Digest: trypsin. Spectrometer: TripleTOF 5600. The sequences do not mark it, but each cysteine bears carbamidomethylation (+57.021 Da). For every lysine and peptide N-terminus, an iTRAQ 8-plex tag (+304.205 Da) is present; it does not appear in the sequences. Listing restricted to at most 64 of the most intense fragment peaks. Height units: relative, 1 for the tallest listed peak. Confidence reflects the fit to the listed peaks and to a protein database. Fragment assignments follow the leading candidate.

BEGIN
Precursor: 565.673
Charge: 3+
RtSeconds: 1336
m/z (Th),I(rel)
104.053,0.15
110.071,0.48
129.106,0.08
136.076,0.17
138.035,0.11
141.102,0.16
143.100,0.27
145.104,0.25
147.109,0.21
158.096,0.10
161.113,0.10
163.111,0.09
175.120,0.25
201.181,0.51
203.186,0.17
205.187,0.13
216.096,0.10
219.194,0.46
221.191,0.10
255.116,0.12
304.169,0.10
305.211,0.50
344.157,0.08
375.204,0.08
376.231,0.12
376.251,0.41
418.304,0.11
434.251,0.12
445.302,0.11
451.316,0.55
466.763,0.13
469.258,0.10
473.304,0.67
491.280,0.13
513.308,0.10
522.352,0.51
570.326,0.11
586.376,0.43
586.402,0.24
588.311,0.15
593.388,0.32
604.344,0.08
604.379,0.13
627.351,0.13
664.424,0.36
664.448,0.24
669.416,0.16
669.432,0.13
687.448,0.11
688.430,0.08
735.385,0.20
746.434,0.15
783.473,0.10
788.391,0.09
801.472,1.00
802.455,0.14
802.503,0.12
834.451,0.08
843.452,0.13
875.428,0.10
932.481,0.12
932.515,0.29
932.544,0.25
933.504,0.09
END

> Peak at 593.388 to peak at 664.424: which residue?
The spacing of 71.036 matches alanine (A), whose residue mass is 71.037.

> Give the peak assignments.
451.316  y1 +K
522.352  y2 +A
593.388  y3 +A
664.424  y4 +A
473.304  b2 +PA
586.376  b3 +L
801.472  b5 +TN
932.515  b6 +M
669.416  b4-H2O
445.302  a2
104.053  immonium M
305.211  whole tag

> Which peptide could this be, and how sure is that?
#1 PALTNMVAAAK (prob. 0.99)

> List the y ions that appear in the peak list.
y1, y2, y3 and y4.

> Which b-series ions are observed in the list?
b2, b3, b5 and b6.